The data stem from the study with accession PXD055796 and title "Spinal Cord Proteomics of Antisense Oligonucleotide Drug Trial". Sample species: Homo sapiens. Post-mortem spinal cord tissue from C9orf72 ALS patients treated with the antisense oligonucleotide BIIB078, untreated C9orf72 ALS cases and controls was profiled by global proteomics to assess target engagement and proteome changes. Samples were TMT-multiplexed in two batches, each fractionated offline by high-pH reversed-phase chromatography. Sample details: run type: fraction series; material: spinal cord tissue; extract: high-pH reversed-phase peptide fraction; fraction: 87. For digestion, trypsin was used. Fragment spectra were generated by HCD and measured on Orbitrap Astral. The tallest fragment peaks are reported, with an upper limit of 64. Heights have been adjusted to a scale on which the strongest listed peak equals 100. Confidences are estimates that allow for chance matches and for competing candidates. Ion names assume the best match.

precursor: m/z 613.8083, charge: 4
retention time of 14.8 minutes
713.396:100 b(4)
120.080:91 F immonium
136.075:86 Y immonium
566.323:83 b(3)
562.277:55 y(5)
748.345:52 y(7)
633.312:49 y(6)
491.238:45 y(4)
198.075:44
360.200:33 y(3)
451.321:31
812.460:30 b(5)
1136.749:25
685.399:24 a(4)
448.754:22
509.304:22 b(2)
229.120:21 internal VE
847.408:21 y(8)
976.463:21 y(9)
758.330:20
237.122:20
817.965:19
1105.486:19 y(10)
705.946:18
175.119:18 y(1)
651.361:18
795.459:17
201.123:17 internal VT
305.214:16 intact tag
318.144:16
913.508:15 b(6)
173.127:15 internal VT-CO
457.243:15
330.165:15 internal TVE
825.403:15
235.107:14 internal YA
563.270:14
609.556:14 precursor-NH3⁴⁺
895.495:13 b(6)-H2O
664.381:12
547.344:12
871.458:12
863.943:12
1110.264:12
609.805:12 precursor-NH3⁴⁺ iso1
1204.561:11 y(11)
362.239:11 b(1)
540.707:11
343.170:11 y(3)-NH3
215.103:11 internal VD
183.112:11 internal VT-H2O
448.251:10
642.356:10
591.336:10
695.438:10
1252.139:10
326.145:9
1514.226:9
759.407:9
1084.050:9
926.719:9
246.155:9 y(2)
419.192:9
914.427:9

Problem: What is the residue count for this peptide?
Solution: Number of residues: 20.

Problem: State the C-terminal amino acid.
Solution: The residue is arginine (R).

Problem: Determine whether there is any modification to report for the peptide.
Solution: Yes: a TMTpro tag on the N-terminus.

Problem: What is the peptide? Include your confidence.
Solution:
  [TMTpro]-GFGFVTYATVEEVDAAMNAR - 99%

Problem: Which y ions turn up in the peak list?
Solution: y1, y2, y3, y4, y5, y6, y7, y8, y9, y10 and y11.

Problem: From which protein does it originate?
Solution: Heterogeneous nuclear ribonucleoprotein A1 (HNRNPA1, P09651), residues 56 to 75; it is shared, with other genes numbering 1.